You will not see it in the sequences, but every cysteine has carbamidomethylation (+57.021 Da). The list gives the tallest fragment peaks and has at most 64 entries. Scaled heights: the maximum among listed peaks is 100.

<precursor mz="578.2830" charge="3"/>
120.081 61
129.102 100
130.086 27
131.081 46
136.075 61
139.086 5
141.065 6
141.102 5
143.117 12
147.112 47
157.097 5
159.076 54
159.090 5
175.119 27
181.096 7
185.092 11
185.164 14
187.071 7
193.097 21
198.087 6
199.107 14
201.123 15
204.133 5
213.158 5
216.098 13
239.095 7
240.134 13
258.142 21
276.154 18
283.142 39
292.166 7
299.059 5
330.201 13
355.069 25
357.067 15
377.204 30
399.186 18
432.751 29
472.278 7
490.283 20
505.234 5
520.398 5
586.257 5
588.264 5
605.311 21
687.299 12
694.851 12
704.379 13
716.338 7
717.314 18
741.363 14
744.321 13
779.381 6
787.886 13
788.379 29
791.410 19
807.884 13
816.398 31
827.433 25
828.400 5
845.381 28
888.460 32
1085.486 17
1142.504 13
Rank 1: TGGEDRTQPSVDLTEK
Reliability: near certain, 99%
Other possibilities: -
Modified residues: none
Chemical formula: C70H117N21O30
Theoretical neutral mass: 1731.8275 Da
Error: -0.2 ppm
Explained intensity: 53%
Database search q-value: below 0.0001
Species: Phaeodactylum tricornutum
Neutral mass: 1731.827 Da
Ions assigned: 129.102 (y1-H2O), 130.086 (y1-NH3), 131.081 (a2), 141.065 (b2-H2O), 147.112 (y1), 157.097 (internal PS-CO), 159.076 (b2), 185.092 (internal PS), 187.071 (internal GE), 198.087 (b3-H2O), 216.098 (b3), 258.142 (y2-H2O), 276.154 (y2), 377.204 (y3), 399.186 (internal PSVD), 472.278 (y4-H2O), 490.283 (y4), 605.311 (y5), 694.851 (y12 2+), 704.379 (y6), 717.314 (b7), 787.886 (y14 2+), 791.410 (y7), 807.884 (y15-NH3 2+), 816.398 (y15 2+), 845.381 (b8), 888.460 (y8)

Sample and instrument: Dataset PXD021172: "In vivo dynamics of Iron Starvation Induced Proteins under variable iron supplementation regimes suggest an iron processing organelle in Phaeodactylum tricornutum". Sample: Phaeodactylum tricornutum. Experimental condition: material: cells. The protease used was trypsin. Instrument for these spectra: Q Exactive Plus.